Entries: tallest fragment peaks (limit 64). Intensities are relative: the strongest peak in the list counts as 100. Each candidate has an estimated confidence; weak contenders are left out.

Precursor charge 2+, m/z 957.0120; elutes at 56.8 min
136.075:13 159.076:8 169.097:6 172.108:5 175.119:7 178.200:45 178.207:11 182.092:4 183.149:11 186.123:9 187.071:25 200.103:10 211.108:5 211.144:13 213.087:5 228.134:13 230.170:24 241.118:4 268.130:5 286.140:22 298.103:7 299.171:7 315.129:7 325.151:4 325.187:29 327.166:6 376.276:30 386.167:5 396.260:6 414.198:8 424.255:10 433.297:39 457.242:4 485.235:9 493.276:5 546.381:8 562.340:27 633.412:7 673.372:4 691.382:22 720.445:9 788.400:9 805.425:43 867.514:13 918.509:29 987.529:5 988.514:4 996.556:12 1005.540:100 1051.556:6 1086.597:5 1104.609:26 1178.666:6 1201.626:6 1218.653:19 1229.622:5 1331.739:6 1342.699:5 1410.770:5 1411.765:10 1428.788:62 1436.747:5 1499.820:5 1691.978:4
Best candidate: DAVQAPLNVSLNEEGK[TMT6plex], probability 99%
Mods: a TMT 6/10/11-plex tag on K16
Share of listed intensity explained: 75%
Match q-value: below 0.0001
From protein: Nucleoprotein TPR (Tpr, F6ZDS4)
Position in protein: 1250-1265
Organism: Mus musculus
Ion assignments: 376.276 -> y1 | 433.297 -> y2 | 562.340 -> y3 | 691.382 -> y4 | 805.425 -> y5 | 918.509 -> y6 | 1005.540 -> y7 | 1104.609 -> y8 | 1218.653 -> y9 | 1331.739 -> y10 | 1428.788 -> y11 | 1499.820 -> y12 | 187.071 -> b2 | 286.140 -> b3 | 414.198 -> b4 | 485.235 -> b5 | 673.372 -> y4-H2O | 788.400 -> y5-NH3 | 987.529 -> y7-H2O | 988.514 -> y7-NH3 | 1086.597 -> y8-H2O | 1201.626 -> y9-NH3 | 1410.770 -> y11-H2O | 1411.765 -> y11-NH3 | 268.130 -> b3-H2O | 159.076 -> a2 | 457.242 -> a5 | 169.097 -> AP internal | 172.108 -> QA-CO internal | 183.149 -> PL-CO internal | 200.103 -> QA internal | 211.144 -> PL internal | 228.134 -> VQ internal | 299.171 -> AVQ internal | 325.187 -> PLN internal | 424.255 -> PLNV internal | 230.170 -> whole tag

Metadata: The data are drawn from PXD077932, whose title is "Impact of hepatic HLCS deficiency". This one is from Mus musculus. Experimental condition: run type: fraction series; material: liver; genotype: Hlcs floxed; time: 24 h fasted; tmt mix: eGFP-injected control and iCre-injected Hlcs liver knockout; fraction: 24. Digestion: trypsin. The measurements used Orbitrap Fusion Lumos as the mass spectrometer and HCD for fragmentation.